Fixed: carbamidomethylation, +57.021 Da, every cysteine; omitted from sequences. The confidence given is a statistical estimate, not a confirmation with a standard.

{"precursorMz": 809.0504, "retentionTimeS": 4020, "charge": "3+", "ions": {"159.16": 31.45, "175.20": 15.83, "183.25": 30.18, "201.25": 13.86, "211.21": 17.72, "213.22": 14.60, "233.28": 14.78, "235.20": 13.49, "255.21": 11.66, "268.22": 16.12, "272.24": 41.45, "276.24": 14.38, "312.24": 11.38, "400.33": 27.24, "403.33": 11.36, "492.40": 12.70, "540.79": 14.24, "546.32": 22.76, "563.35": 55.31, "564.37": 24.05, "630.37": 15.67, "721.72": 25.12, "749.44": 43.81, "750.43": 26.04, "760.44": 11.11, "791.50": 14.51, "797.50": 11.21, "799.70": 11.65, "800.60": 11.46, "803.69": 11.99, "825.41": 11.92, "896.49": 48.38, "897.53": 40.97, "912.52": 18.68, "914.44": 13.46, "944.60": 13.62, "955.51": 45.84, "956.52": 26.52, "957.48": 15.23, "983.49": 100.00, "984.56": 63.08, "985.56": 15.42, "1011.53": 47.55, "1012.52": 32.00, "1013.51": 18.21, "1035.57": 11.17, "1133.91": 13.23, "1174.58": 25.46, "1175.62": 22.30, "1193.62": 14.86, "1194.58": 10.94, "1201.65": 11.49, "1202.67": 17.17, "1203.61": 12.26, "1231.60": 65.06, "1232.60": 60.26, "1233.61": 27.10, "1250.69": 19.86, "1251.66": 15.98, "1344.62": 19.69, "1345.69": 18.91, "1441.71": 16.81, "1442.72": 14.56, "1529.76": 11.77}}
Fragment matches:
* 175.20 = y1 +R
* 272.24 = y2 +P
* 400.33 = y3 +Q
* 563.35 = y4 +Y
* 749.44 = y5 +W
* 896.49 = y6 +F
* 1011.53 = y7 +D
* 1174.58 = y8 +Y
* 1231.60 = y9 +G
* 1344.62 = y10 +L
* 1441.71 = y11 +P
* 721.72 = y11²⁺
* 1133.91 = y19²⁺
* 630.37 = b5
* 912.52 = b9
* 983.49 = b10 +A
* 492.40 = b10²⁺
* 540.79 = b11²⁺ +P
* 1193.62 = b12 +L
* 1250.69 = b13 +G
* 255.21 = y2-NH3
* 546.32 = y4-NH3
* 564.37 = y4 iso1
* 750.43 = y5 iso1
* 984.56 = b10 iso1
* 1012.52 = y7 iso1
* 1175.62 = y8 iso1
* 1194.58 = b12 iso1
* 1232.60 = y9 iso1
* 1251.66 = b13 iso1
* 1345.69 = y10 iso1
* 1442.72 = y11 iso1
Candidate peptides:
1. GTWERPGGAAPLGYDFWYQPR at M+1 [50%]
Observed mass: 2424.129 Da (M+1 peak)

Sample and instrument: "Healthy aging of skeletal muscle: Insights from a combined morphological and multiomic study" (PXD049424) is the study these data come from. This one is from Homo sapiens. Recorded for this sample: material: skeletal muscle biopsy; clinical group: healthy (no neuromuscular disorder); extract: whole tissue protein lysate, tryptic digest. The protease used was trypsin. Data were collected with HCD fragmentation on Orbitrap Fusion Lumos. MS2 resolution: low (0.5 m/z tolerance).